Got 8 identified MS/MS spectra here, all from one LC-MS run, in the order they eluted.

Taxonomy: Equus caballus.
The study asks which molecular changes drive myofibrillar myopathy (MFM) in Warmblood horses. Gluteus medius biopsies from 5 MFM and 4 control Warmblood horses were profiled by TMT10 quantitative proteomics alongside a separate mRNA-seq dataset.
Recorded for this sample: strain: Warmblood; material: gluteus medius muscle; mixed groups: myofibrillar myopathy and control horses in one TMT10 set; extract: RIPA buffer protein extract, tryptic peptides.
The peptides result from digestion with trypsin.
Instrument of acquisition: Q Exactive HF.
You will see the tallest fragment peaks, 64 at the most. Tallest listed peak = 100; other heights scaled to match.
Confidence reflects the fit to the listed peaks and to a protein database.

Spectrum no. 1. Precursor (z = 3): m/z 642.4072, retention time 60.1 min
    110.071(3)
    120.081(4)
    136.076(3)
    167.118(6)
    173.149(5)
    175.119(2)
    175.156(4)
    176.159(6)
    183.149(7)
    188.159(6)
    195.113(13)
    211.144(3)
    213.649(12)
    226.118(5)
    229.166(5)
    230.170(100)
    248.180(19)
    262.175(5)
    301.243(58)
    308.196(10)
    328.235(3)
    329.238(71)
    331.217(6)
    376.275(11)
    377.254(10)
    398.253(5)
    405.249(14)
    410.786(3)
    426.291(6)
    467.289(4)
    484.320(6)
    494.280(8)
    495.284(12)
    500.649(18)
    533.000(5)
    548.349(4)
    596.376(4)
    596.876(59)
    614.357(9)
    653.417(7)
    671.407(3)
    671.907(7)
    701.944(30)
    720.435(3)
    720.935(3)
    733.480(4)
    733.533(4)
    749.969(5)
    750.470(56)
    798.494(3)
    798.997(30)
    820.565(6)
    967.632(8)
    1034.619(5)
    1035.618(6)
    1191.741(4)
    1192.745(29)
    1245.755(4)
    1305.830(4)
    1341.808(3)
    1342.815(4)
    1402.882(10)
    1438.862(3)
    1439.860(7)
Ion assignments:
- 120.081: Imm-F
- 167.118: int. PP-CO
- 183.149: int. PL-CO
- 195.113: int. PP
- 211.144: int. PL
- 226.118: int. PQ
- 230.170: cleaved tag
- 301.243: a1
- 308.196: int. PPL
- 329.238: b1
- 376.275: y1
- 405.249: int. PPPL
- 410.786: y3²⁺
- 426.291: b2
- 484.320: y4²⁺
- 500.649: y9³⁺
- 533.000: y10³⁺
- 548.349: y5²⁺
- 596.876: y6²⁺
- 653.417: y7²⁺
- 701.944: y8²⁺
- 733.480: b5
- 733.533: y2
- 750.470: y9²⁺
- 798.997: y10²⁺
- 820.565: y3
- 967.632: y4
- 1192.745: y6
- 1305.830: y7
- 1402.882: y8
Ranking:
1) (+229.16)-VPPPLPQFSK(+229.16)K(+229.16) (0.99)
PTMs: a TMT 6/10/11-plex tag on the N-terminus, a TMT 6/10/11-plex tag on K10 and a TMT 6/10/11-plex tag on K11
Monoisotopic mass: 1924.2118 Da
Explained intensity: 76%
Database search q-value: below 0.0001

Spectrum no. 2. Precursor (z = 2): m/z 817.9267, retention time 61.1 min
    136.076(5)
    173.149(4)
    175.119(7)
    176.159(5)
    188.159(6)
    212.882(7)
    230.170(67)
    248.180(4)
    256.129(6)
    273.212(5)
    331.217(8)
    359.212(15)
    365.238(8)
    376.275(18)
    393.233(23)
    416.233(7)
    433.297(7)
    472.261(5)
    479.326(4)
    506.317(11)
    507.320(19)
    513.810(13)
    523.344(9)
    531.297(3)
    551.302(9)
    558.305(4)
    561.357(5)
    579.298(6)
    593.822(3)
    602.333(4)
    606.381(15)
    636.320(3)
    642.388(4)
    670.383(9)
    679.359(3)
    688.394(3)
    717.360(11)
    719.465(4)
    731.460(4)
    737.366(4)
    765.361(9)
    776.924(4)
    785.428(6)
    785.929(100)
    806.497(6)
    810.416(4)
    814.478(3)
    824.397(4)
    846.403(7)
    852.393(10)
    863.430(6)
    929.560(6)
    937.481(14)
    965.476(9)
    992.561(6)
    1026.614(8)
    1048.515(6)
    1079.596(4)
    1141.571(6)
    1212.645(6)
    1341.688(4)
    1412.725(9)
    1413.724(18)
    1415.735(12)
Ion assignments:
- 136.076: Imm-Y
- 230.170: cleaved tag
- 331.217: a1
- 359.212: b1
- 376.275: y1
- 416.233: b2
- 506.317: y2-NH3
- 523.344: y2
- 551.302: a3
- 579.298: b3
- 606.381: y3-CH4SO
- 636.320: b4
- 670.383: y3
- 719.465: y4-CH4SO
- 737.366: a5
- 765.361: b5
- 785.929: precursor-CH4SO²⁺
- 806.497: y5-CH4SO
- 824.397: a6
- 852.393: b6
- 937.481: a7
- 965.476: b7
- 992.561: y7-CH4SO
- 1048.515: b8-CH4SO
- 1212.645: y9-CH4SO
Ranking:
1) (+229.16)-EGYGESIM(+15.99)FK(+229.16) (0.99)
PTMs: a TMT 6/10/11-plex tag on the N-terminus, oxidation on M8 and a TMT 6/10/11-plex tag on K10
Monoisotopic mass: 1633.8427 Da
Explained intensity: 58%
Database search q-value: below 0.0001

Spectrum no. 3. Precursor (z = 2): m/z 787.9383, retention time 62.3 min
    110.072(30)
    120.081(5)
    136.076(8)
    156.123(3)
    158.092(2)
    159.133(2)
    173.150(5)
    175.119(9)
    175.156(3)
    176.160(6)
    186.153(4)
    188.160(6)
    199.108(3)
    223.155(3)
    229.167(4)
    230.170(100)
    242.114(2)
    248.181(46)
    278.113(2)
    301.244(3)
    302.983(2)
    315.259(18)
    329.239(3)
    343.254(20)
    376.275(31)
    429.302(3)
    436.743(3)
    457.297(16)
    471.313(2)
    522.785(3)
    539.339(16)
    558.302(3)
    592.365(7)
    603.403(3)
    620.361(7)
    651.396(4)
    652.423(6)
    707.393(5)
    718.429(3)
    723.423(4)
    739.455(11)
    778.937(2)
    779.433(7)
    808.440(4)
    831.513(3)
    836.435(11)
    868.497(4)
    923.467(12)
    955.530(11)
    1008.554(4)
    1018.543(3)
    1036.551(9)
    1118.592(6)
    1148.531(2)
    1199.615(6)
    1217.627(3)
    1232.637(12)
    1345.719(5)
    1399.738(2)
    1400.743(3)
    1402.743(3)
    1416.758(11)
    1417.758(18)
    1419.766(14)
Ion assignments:
- 136.076: Imm-Y
- 230.170: cleaved tag
- 278.113: int. NY
- 315.259: a1
- 343.254: b1
- 376.275: y1
- 429.302: a2
- 457.297: b2
- 539.339: y2
- 592.365: a3
- 620.361: b3
- 652.423: y3
- 707.393: b4
- 739.455: y4
- 778.937: precursor-H2O²⁺
- 779.433: precursor-NH3²⁺
- 808.440: a5
- 836.435: b5
- 868.497: y5
- 923.467: b6
- 955.530: y6
- 1008.554: a7
- 1018.543: b7-H2O
- 1036.551: b7
- 1118.592: y7
- 1199.615: b8
- 1232.637: y8
Ranking:
1) (+229.16)-INYSESLYK(+229.16) (0.99)
PTMs: a TMT 6/10/11-plex tag on the N-terminus and a TMT 6/10/11-plex tag on K9
Monoisotopic mass: 1573.8758 Da
Explained intensity: 60%
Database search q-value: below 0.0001

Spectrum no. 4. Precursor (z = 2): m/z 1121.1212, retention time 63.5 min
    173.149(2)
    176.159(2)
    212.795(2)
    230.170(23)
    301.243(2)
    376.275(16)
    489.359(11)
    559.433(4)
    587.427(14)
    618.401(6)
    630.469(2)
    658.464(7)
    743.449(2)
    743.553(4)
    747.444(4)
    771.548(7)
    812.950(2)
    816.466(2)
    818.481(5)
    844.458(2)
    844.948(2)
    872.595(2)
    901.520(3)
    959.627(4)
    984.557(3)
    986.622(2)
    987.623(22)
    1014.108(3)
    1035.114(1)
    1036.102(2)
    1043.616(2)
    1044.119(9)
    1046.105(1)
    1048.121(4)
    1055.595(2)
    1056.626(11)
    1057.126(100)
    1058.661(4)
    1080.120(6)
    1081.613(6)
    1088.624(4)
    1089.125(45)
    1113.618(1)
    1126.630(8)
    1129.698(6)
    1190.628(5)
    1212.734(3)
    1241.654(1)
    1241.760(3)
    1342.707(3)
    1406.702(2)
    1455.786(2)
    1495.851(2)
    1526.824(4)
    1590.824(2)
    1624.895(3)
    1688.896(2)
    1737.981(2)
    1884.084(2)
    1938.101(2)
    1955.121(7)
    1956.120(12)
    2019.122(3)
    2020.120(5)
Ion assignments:
- 230.170: cleaved tag
- 376.275: y1
- 489.359: y2
- 559.433: a1
- 587.427: b1
- 618.401: y3
- 630.469: a2
- 658.464: b2
- 743.553: a3
- 747.444: y4
- 771.548: b3
- 818.481: y5
- 872.595: b4
- 901.520: y6-CH4SO
- 959.627: a5
- 987.623: b5
- 1058.661: b6
- 1089.125: precursor-CH4SO²⁺
- 1129.698: b7
- 1190.628: y9-CH4SO
- 1212.734: b8-CH4SO
- 1406.702: y11-CH4SO
- 1590.824: y13-CH4SO
- 1688.896: b12-CH4SO
Ranking:
1) (+229.16)-K(+229.16)AITDAAM(+15.99)M(+15.99)AEELK(+229.16) (0.99)
PTMs: a TMT 6/10/11-plex tag on the N-terminus, a TMT 6/10/11-plex tag on K1, oxidation on M8, oxidation on M9 and a TMT 6/10/11-plex tag on K14
Monoisotopic mass: 2240.2365 Da
Explained intensity: 46%
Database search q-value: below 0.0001

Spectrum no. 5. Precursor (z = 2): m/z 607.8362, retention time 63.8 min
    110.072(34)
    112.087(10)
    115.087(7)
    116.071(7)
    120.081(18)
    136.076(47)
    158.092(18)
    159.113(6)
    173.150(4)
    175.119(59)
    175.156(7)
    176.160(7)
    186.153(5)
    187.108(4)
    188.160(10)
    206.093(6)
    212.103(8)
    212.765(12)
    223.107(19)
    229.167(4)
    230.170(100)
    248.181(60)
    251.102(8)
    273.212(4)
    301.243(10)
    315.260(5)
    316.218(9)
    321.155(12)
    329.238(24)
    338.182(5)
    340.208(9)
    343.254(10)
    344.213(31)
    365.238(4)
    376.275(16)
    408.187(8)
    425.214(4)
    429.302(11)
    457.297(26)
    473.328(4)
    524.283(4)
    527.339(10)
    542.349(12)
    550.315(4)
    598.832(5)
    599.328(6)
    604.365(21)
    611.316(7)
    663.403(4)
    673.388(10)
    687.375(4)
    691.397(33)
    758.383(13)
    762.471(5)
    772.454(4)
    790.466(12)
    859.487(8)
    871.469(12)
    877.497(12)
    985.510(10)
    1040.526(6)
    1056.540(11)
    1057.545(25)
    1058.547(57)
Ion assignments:
- 112.087: Imm-R-NH3
- 120.081: Imm-F
- 136.076: Imm-Y
- 158.092: y1-NH3
- 159.113: int. SV-CO
- 175.119: y1
- 187.108: int. SV
- 223.107: int. SY-CO
- 230.170: cleaved tag
- 251.102: int. SY
- 316.218: a1
- 321.155: y2-NH3
- 338.182: y2
- 344.213: b1
- 408.187: y3-NH3
- 425.214: y3
- 429.302: a2
- 457.297: b2
- 524.283: y4
- 598.832: precursor-H2O²⁺
- 599.328: precursor-NH3²⁺
- 604.365: b3
- 611.316: y5
- 663.403: a4
- 673.388: b4-H2O
- 691.397: b4
- 758.383: y6
- 762.471: a5
- 772.454: b5-H2O
- 790.466: b5
- 859.487: b6-H2O
- 871.469: y7
- 877.497: b6
Ranking:
1) (+229.16)-NLFSVSYR (0.99)
PTMs: a TMT 6/10/11-plex tag on the N-terminus
Monoisotopic mass: 1213.6658 Da
Explained intensity: 58%
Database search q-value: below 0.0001

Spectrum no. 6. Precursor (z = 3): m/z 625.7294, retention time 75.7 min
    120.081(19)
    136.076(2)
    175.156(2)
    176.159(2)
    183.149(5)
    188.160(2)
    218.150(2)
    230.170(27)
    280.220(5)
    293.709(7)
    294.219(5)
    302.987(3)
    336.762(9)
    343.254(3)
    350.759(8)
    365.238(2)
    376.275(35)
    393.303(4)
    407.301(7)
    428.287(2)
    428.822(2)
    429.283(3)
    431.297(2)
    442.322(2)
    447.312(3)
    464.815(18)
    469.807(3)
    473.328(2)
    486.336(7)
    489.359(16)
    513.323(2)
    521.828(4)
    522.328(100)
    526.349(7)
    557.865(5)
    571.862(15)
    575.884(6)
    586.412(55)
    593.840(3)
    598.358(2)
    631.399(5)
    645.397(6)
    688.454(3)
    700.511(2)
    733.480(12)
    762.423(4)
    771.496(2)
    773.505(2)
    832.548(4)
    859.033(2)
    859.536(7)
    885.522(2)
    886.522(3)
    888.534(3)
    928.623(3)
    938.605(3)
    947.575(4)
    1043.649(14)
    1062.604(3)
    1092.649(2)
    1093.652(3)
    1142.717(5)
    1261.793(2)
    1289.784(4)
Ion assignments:
- 120.081: Imm-F
- 230.170: cleaved tag
- 293.709: y3²⁺
- 294.219: b1²⁺
- 350.759: b2²⁺
- 376.275: y1
- 407.301: b3²⁺
- 464.815: b4²⁺
- 489.359: y2
- 513.323: b5-H2O²⁺
- 522.328: b5²⁺
- 571.862: b6²⁺
- 586.412: y3
- 645.397: b7²⁺
- 700.511: b2
- 733.480: y4
- 832.548: y5
- 928.623: b4
- 947.575: y6
- 1043.649: b5
- 1062.604: y7
- 1142.717: b6
- 1261.793: a7
- 1289.784: b7
Ranking:
1) (+229.16)-K(+229.16)IIDDVFPLK(+229.16) (0.99)
PTMs: a TMT 6/10/11-plex tag on the N-terminus, a TMT 6/10/11-plex tag on K1 and a TMT 6/10/11-plex tag on K10
Monoisotopic mass: 1874.1850 Da
Explained intensity: 74%
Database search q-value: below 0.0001

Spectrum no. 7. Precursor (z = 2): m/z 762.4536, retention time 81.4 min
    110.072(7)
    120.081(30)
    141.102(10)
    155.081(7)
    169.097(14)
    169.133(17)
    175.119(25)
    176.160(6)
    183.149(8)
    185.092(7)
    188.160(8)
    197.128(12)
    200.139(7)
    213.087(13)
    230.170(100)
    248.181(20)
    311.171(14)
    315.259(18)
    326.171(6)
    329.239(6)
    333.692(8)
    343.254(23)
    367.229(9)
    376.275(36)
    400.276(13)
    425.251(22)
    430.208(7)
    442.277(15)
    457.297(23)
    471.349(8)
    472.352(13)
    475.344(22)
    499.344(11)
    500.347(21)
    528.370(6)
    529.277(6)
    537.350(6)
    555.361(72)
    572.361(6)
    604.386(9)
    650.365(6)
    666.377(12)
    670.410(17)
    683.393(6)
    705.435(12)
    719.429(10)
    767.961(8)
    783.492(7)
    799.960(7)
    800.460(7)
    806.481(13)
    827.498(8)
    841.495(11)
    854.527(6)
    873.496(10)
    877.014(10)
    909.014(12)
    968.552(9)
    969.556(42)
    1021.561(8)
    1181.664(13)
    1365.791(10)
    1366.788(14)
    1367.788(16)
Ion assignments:
- 175.119: y1
- 230.170: cleaved tag
- 315.259: a1
- 326.171: int. DLP
- 343.254: b1
- 425.251: y4-NH3
- 442.277: y4
- 457.297: b2
- 528.370: a3
- 555.361: y5
- 670.410: b4
- 783.492: b5
- 854.527: b6
- 968.552: y9
- 969.556: b7
- 1181.664: y11
Ranking:
1) (+229.16)-LNVNIADLPGLR (0.99)
PTMs: a TMT 6/10/11-plex tag on the N-terminus
Monoisotopic mass: 1522.9034 Da
Explained intensity: 43%
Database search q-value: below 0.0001

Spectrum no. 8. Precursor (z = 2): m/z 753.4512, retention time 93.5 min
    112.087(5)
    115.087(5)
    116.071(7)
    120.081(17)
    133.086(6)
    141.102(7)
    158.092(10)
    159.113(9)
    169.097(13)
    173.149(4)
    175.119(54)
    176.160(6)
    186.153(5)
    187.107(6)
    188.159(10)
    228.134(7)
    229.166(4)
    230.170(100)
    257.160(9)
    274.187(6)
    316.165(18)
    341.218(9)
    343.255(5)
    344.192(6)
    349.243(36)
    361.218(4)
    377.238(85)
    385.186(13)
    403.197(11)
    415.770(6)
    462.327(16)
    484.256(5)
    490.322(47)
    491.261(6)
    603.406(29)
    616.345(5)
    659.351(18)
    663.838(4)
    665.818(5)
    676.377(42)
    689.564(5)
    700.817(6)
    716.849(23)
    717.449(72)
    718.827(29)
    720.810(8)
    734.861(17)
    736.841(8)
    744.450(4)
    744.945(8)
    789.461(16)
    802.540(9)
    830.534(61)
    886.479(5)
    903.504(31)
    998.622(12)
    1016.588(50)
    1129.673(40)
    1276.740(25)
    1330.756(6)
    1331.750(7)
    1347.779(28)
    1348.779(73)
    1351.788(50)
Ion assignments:
- 112.087: Imm-R-NH3
- 120.081: Imm-F
- 141.102: int. PA-CO
- 158.092: y1-NH3
- 159.113: int. SV-CO
- 169.097: int. PA
- 175.119: y1
- 187.107: int. SV
- 228.134: int. LN
- 230.170: cleaved tag
- 257.160: y2-NH3
- 274.187: y2
- 316.165: int. PAF
- 341.218: int. ILN
- 344.192: y3-NH3
- 349.243: a1
- 361.218: y3
- 377.238: b1
- 403.197: int. PAFS
- 462.327: a2
- 490.322: b2
- 491.261: y4-NH3
- 603.406: b3
- 659.351: y6-NH3
- 676.377: y6
- 717.449: b4
- 744.450: precursor-H2O²⁺
- 744.945: precursor-NH3²⁺
- 789.461: y7
- 802.540: a5
- 830.534: b5
- 886.479: y8-NH3
- 903.504: y8
- 998.622: b7
- 1016.588: y9
- 1129.673: y10
Ranking:
1) (+229.16)-FILNLPAFSVR (0.99)
PTMs: a TMT 6/10/11-plex tag on the N-terminus
Monoisotopic mass: 1504.8969 Da
Explained intensity: 70%
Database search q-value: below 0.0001